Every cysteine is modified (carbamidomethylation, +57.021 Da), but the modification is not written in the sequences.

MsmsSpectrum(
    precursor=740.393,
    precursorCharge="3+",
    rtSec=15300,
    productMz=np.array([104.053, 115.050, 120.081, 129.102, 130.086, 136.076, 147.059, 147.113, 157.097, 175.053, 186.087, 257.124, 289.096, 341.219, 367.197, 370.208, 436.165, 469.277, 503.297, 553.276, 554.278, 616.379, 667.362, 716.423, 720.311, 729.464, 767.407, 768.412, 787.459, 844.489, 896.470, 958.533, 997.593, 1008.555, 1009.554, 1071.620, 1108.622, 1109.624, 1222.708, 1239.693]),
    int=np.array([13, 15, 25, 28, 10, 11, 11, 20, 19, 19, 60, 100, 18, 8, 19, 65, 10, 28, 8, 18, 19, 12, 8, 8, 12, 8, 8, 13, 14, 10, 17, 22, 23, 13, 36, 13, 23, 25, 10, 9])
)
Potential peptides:
1) (+43.01)-MNFANVFIGANPLAVDLLEK, very likely
Formula: C101H159N25O29S; Calculated mass: 2218.1456 Da; Protein match: Mitogen-activated protein kinase 14 (MAPK14, Q16539); Protein positions: 268-287; Measured neutral mass: 2218.157 Da
Ions assigned:
147.113	y1
716.423	y6
787.459	y7
997.593	y9
1239.693	y12
175.053	b1
289.096	b2
436.165	b3
720.311	b6
129.102	y1-H2O
130.086	y1-NH3
147.059	a1
104.053	Imm-M
120.081	Imm-F

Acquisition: The sample was prepared from Homo sapiens. The sample was digested using trypsin. Fragmentation mode: HCD.